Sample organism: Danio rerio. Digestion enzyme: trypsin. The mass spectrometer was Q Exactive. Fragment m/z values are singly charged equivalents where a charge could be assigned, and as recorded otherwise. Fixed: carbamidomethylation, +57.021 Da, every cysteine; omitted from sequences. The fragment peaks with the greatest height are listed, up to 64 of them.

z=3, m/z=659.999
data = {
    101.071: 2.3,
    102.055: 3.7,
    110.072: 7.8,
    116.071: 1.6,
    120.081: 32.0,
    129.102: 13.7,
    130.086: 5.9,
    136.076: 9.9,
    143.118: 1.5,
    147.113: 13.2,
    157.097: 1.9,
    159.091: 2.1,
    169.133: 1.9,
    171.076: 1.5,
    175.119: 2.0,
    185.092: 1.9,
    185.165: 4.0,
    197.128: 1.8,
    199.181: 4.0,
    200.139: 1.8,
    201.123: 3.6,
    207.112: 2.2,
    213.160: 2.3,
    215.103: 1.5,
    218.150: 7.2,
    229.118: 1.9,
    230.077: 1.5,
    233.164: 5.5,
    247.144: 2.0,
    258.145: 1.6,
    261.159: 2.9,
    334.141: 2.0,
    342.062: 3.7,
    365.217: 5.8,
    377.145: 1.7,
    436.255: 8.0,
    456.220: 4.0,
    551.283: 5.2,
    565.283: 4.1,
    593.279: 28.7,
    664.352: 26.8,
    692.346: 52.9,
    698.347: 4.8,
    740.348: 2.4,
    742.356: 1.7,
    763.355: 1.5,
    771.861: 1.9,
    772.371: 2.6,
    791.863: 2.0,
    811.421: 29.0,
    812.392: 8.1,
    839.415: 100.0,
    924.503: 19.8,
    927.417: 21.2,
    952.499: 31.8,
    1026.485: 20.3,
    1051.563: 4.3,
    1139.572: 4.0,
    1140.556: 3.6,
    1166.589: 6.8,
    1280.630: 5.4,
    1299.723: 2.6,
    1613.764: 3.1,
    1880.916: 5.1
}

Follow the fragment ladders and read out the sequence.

Since the precursor at m/z 659.999 has charge 3+, its neutral mass is 1976.975 Da.

With water plus a proton (19.018) as the starting point, the y ladder from the C-terminus reads:
y1 147.113: +128.095 = K
y2 218.150: +71.037 = A
y3 365.217: +147.067 = F
y4 436.255: +71.038 = A
y5 551.283: +115.028 = D
y6 698.347: +147.064 = F
y7 812.392: +114.045 = N
y8 927.417: +115.025 = D
y9 1026.485: +99.068 = V
y10 1139.572: +113.087 = L/I
y? 1880.916: +741.344 = an unassigned stretch
The whole peptide (MH+) lies 97.07 above the last y ion, matching P

b ions read from the N-terminal end; the starting point is a proton (1.007):
b2 185.092: +184.085 = perhaps P + S (order unknown)
b4 456.220: +271.128 = perhaps D + R (order unknown)
b5 593.279: +137.059 = H
b6 692.346: +99.067 = V
b7 839.415: +147.069 = F
b8 952.499: +113.084 = L/I
b9 1051.563: +99.064 = V
b10 1166.589: +115.026 = D
b11 1280.630: +114.041 = N
b? 1613.764: +333.134 = perhaps F + W, or M(+15.99) + W (order unknown)
Gap from the last b ion to MH+ - H2O: 346.21 = an unassigned stretch

Joining the ladders at b 185.092 and y 1880.916: 87.02 = S

Together the steps give PS<gap 271.128>HVFLVDNFDAFAK, with each open stretch written as its mass. L stands for leucine or isoleucine, which have the same mass.

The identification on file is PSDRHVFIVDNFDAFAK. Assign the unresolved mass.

Gap 271.128 -> DR (271.128)
Total: 1976.974 Da calculated, 1976.975 Da from the precursor.

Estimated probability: 0.99
Peaks accounted for:
mz,ion
110.072,imm H
120.081,imm F
129.102,y1-H2O
130.086,y1-NH3
147.113,y1
157.097,a2
185.092,b2
185.165,internal IV-CO
200.139,y2-H2O
201.123,y2-NH3
213.160,internal IV
215.103,internal VD
218.150,y2
230.077,internal DN
233.164,internal FI-CO
247.144,internal VF
261.159,internal FI
334.141,internal FDA
365.217,y3
377.145,internal DNF
436.255,y4
456.220,b4
551.283,y5
565.283,a5
593.279,b5
664.352,a6
692.346,b6
698.347,y6
763.355,b13-NH3²⁺
771.861,b13²⁺
811.421,a7
812.392,y7
839.415,b7
924.503,a8
927.417,y8
952.499,b8
1026.485,y9
1051.563,b9
1139.572,y10
1166.589,b10
1280.630,b11
1613.764,b14
1880.916,y16